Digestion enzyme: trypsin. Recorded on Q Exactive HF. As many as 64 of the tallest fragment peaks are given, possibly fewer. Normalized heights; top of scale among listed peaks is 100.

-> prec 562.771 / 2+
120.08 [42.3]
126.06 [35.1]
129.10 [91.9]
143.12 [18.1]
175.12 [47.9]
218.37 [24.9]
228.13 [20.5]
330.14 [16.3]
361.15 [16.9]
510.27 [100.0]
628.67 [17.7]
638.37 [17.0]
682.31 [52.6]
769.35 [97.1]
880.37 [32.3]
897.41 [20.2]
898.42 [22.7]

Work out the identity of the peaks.
175.12  y1
510.27  y4
682.31  y6
769.35  y7
897.41  y8
228.13  b3
880.37  y8-NH3
120.08  immonium F

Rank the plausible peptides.
GGIQSGDSFTR, 0.99

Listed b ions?
b3.

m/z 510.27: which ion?
The ion y4 accounts for m/z 510.27: the last 4 residues (SFTR), charge 1+.